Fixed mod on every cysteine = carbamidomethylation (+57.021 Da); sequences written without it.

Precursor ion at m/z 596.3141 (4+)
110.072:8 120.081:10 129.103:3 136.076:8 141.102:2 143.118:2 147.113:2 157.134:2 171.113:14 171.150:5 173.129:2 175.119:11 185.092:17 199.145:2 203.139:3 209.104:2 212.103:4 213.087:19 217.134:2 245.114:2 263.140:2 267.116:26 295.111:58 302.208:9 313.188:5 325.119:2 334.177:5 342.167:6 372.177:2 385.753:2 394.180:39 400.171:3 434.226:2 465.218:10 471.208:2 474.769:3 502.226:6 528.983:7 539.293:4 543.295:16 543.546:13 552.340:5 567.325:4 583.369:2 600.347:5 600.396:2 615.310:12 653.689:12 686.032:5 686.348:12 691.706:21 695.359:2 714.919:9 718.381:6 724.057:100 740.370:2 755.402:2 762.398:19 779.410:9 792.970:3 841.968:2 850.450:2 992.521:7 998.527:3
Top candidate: PDPNCVDRPVEGYLAVAVVRR
Match probability: 99%
Mods: only the fixed ones
Theoretical neutral mass: 2381.2274 Da
Error: -0.0 ppm
Share of listed intensity explained: 52%
Bonds covered: 12 of 20
From protein: Lactotransferrin (LTF, P02788)
Position in protein: 442-462
Neutral mass: 2381.227 Da
Labelled peaks:
- 175.12: y1+
- 600.40: y5+
- 385.75: y7++
- 552.34: y10++
- 714.92: y13++
- 792.97: y14++
- 528.98: y14+++
- 567.33: y15+++
- 600.35: y16+++
- 653.69: y17+++
- 691.71: y18+++
- 724.06: y19+++
- 543.30: y19++++
- 762.40: y20+++
- 213.09: b2+
- 583.37: y5-NH3+
- 841.97: y15-NH3++
- 185.09: a2+
- 143.12: AV-CO internal
- 171.11: AV internal
- 171.15: VV-CO internal
- 199.15: VV internal
- 212.10: PN internal
- 334.18: GYL internal
- 136.08: imm. Y
- 543.55: y19++++ isotope

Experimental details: The origin of the sample is Homo sapiens. Sample conditions: material: stimulated saliva; extract: LysC and trypsin digest; method: nano-LC C18 reversed phase, Q Exactive HF, top12 DDA HCD. Fragmented using HCD.